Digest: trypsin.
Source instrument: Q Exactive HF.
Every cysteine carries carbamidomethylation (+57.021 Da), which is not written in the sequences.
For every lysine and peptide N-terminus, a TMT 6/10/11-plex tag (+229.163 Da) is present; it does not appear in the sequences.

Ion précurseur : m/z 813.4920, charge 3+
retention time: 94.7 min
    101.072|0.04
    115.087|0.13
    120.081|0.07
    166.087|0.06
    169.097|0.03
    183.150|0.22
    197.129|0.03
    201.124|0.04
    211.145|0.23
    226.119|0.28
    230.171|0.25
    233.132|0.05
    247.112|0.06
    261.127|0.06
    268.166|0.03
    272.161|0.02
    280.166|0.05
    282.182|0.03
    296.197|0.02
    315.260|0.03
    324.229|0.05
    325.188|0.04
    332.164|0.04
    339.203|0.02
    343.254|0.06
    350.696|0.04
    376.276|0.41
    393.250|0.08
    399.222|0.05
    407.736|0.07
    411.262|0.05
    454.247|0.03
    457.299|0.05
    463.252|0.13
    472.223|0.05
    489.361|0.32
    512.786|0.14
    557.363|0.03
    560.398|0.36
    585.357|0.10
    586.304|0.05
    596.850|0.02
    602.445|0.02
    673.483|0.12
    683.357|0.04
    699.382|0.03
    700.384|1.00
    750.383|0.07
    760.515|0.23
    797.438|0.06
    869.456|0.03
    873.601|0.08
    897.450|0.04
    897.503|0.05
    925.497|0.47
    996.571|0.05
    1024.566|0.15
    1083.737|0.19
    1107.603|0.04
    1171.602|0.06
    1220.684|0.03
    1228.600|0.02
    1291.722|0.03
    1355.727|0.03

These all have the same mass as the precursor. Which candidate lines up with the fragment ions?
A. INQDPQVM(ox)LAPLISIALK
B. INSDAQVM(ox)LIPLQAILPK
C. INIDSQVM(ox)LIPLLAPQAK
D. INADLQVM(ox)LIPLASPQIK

INQDPQVM(ox)LAPLISIALK, option A.

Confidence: very high
Fragment annotation:
- 376.276: y1
- 489.361: y2
- 560.398: y3
- 673.483: y4
- 760.515: y5
- 873.601: y6
- 1083.737: y8
- 343.254: b1
- 457.299: b2
- 585.357: b3
- 700.384: b4
- 797.438: b5
- 925.497: b6
- 1024.566: b7
- 1171.602: b8
- 1355.727: b10
- 683.357: b4-17
- 1107.603: b8-64
- 1220.684: b9-64
- 1291.722: b10-64
- 315.260: a1
- 557.363: a3
- 897.503: a6
- 996.571: a7
- 169.097: int. AP
- 183.150: int. PL-28
- 201.124: int. IS
- 211.145: int. PL
- 226.119: int. PQ
- 233.132: int. M(ox)L-28
- 247.112: int. VM(ox)
- 261.127: int. M(ox)L
- 272.161: int. SIA
- 282.182: int. LAP
- 324.229: int. PLI
- 325.188: int. PQV
- 332.164: int. M(ox)LA
- 411.262: int. PLIS
- 472.223: int. PQVM(ox)
- 101.072: imm Q
- 230.171: tag ion